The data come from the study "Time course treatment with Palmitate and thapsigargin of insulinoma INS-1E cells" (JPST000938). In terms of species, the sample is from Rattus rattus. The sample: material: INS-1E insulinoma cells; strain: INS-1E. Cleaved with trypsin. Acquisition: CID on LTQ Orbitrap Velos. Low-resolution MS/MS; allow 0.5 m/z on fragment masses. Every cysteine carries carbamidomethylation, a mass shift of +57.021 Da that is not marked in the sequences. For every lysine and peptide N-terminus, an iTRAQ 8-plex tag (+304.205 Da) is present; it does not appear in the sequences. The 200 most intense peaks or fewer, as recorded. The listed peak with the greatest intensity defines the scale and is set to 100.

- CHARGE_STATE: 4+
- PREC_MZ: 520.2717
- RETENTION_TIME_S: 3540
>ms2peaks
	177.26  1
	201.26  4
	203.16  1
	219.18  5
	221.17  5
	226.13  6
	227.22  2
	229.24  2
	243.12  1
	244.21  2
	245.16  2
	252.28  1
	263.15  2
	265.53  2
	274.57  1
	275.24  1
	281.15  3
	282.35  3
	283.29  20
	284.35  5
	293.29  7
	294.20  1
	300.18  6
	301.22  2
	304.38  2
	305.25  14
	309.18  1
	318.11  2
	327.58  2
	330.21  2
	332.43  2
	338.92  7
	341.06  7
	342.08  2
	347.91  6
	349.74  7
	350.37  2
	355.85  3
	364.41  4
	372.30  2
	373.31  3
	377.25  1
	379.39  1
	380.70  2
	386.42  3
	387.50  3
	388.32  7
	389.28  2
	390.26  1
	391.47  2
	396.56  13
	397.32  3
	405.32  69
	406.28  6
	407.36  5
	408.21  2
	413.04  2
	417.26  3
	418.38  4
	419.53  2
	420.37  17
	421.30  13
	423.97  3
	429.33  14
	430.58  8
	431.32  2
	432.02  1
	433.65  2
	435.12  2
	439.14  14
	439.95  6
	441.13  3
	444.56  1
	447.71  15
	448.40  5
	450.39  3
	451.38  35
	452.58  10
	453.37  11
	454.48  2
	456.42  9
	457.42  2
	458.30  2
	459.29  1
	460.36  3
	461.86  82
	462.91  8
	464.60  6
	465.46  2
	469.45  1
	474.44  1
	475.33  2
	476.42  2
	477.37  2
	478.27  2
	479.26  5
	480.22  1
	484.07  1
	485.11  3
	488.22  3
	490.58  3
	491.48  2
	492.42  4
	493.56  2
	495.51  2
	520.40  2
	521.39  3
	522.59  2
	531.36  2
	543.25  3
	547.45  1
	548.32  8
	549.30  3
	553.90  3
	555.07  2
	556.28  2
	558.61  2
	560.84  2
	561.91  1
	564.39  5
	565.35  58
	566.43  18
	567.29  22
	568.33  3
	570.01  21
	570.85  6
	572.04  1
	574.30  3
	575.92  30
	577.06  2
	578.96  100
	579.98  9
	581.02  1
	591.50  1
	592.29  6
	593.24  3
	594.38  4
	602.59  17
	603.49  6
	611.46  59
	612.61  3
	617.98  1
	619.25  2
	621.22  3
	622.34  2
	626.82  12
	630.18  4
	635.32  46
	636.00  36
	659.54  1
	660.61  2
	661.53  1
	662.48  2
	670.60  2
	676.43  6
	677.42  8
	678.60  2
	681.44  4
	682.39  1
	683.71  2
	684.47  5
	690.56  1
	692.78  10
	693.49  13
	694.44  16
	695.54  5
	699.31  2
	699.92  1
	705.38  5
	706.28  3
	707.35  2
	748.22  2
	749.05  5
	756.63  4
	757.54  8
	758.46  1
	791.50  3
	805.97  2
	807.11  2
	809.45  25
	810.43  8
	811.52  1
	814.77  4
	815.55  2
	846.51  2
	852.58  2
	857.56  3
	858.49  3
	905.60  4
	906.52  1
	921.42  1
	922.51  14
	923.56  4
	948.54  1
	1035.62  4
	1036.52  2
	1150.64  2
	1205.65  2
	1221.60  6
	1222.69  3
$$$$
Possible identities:
1. DM(ox)NQILDAYENK (near certain)
Elemental formula: C75[13C]14H144N22[15N]2O30S
Monoisotopic mass: 2077.0611 Da
Precursor error: -1.7 ppm
Matched intensity: 56%
Cleavages seen: 11 of 11
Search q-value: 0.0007
Precursor neutral mass: 2077.058 Da
Order taken from the database: none
Peak assignments:
- 283.29: y2++
- 405.32: b4++
- 420.37: b1
- 429.33: y4++
- 451.38: y1
- 452.58: y1 isotope
- 461.86: b5++
- 565.35: y2
- 566.43: y2 isotope
- 567.29: b2
- 568.33: b2 isotope
- 570.01: y7-H2O++
- 575.92: b7++
- 578.96: y7++
- 602.59: b8-H2O++
- 611.46: b8++
- 635.32: y8++
- 676.43: y3-H2O
- 677.42: y3-NH3
- 678.60: y3-NH3 isotope
- 681.44: b3
- 682.39: b3 isotope
- 692.78: b9++
- 694.44: y3
- 695.54: y3 isotope
- 809.45: b4
- 810.43: b4 isotope
- 857.56: y4
- 922.51: b5
- 923.56: b5 isotope
- 1035.62: b6
- 1036.52: b6 isotope
- 1150.64: b7
- 1221.60: b8
- 1222.69: b8 isotope